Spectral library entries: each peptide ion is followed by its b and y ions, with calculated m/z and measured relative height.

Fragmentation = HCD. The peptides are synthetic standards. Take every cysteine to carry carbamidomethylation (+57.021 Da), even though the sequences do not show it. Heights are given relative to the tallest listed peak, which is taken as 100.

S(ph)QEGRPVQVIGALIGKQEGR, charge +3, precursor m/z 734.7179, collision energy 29
1. (674.358 100) (y6+)
2. (787.442 61) (y7+)
3. (1028.585 55) (y10+)
4. (651.814 29) (b12++)
5. (531.242 22) (b9++)
6. (232.140 21) (y2+)
7. (514.796 21) (y10++)
8. (900.526 21) (y8+)
9. (616.295 19) (b11++)
10. (489.242 17) (y4+)
11. (394.225 16) (y7++)
12. (1061.478 16) (b9+)
13. (481.708 15) (b8++)
14. (571.338 15) (y11++)
15. (1141.669 14) (y11+)
16. (617.337 13) (y5+)
17. (782.962 12) (y15++)
18. (971.563 11) (y9+)
19. (450.767 10) (y8++)
20. (486.285 9) (y9++)
21. (962.409 9) (b8+)
22. (889.523 8) (y17++)
23. (638.229 7) (b5+)
24. (1302.620 7) (b12+)
25. (337.683 6) (y6++)
26. (587.784 6) (b10++)
27. (986.007 6) (b18++)
28. (1174.562 6) (b10+)
29. (361.183 5) (y3+)
30. (620.872 4) (y12++)
31. (834.351 4) (b7+)
32. (954.045 4) (y18++)
33. (1415.704 4) (b13+)
34. (425.107 3) (b3+)
35. (1240.737 3) (y12+)
36. (296.064 2) (b2+)
37. (309.172 2) (y5++)
38. (684.902 2) (y13++)
39. (1231.583 2) (b11+)
40. (175.119 1) (y1+)
41. (764.898 1) (b14++)

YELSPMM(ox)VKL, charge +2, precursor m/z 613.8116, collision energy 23
1. (293.113 100) (b2+)
2. (934.510 95) (y8+)
3. (734.394 65) (y6+)
4. (821.426 60) (y7+)
5. (406.197 22) (b3+)
6. (493.229 19) (b4+)
7. (260.197 14) (y2+)
8. (367.701 9) (y6++)
9. (967.426 9) (b8+)
10. (467.759 8) (y8++)
11. (1063.553 8) (y9+)
12. (359.265 2) (y3+)
13. (506.301 2) (y4+)
14. (548.264 2) (b9++)
15. (637.341 2) (y5+)
16. (868.358 2) (b7+)
17. (411.217 1) (y7++)
18. (532.280 1) (y9++)

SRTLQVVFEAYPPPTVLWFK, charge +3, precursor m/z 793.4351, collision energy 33
1. (793.461 100) (y6+)
2. (1084.619 80) (y9+)
3. (1131.616 45) (b10+)
4. (987.566 44) (y8+)
5. (784.468 35) (b7+)
6. (542.813 34) (y9++)
7. (494.287 28) (y8++)
8. (685.399 26) (b6+)
9. (1060.579 26) (b9+)
10. (1294.679 22) (b11+)
11. (147.113 20) (y1+)
12. (890.513 20) (y7+)
13. (1116.596 15) (b19++)
14. (445.760 13) (y7++)
15. (931.536 10) (b8+)
16. (392.737 6) (b7++)
17. (530.793 6) (b9++)
18. (586.331 6) (b5+)
19. (480.261 5) (y3+)
20. (566.311 5) (b10++)
21. (294.181 4) (y2+)
22. (466.272 4) (b8++)
23. (593.345 4) (y4+)
24. (1247.682 4) (y10+)
25. (343.203 3) (b6++)

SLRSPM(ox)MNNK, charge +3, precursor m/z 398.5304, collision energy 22
1. (497.234 100) (y8++)
2. (506.239 27) (y4+)
3. (553.776 22) (y9++)
4. (271.158 10) (b5++)
5. (344.676 10) (b6++)
6. (444.257 8) (b4+)
7. (375.199 7) (y3+)
8. (375.667 7) (y6++)
9. (201.123 6) (b2+)
10. (688.345 5) (b6+)
11. (653.275 4) (y5+)
12. (261.156 3) (y2+)
13. (147.113 2) (y1+)
14. (222.632 2) (b4++)
15. (357.224 2) (b3+)

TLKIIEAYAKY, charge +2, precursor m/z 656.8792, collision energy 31
1. (549.813 100) (y9++)
2. (857.440 92) (y7+)
3. (456.318 89) (b4+)
4. (310.176 88) (y2+)
5. (970.524 82) (y8+)
6. (182.081 72) (y1+)
7. (1098.619 54) (y9+)
8. (744.356 40) (y6+)
9. (1003.582 36) (b9+)
10. (381.213 35) (y3+)
11. (343.234 34) (b3+)
12. (215.139 33) (b2+)
13. (615.314 29) (y5+)
14. (769.482 26) (b7+)
15. (932.545 22) (b8+)
16. (544.277 18) (y4+)
17. (569.402 18) (b5+)
18. (698.445 14) (b6+)
19. (606.355 8) (y10++)
20. (566.342 3) (b10++)

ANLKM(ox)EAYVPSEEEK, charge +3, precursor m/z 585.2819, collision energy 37
1. (718.325 100) (y6+)
2. (621.273 30) (y5+)
3. (359.666 18) (y6++)
4. (774.381 13) (b7+)
5. (534.241 11) (y4+)
6. (147.113 10) (y1+)
7. (276.155 9) (y2+)
8. (405.198 7) (y3+)
9. (427.266 7) (b4+)
10. (703.344 7) (b6+)
11. (817.394 7) (y7+)
12. (937.445 7) (b8+)
13. (980.457 4) (y8+)
14. (574.302 2) (b5+)
15. (287.655 1) (b5++)
16. (352.176 1) (b6++)
17. (387.694 1) (b7++)

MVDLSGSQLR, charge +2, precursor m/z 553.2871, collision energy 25
1. (875.458 100) (y8+)
2. (647.347 61) (y6+)
3. (346.143 42) (b3+)
4. (231.116 40) (b2+)
5. (560.315 33) (y5+)
6. (760.431 20) (y7+)
7. (974.527 9) (y9+)
8. (459.227 8) (b4+)
9. (546.259 6) (b5+)
10. (503.294 4) (y4+)
11. (175.119 3) (y1+)
12. (487.767 3) (y9++)
13. (288.203 2) (y2+)
14. (416.262 2) (y3+)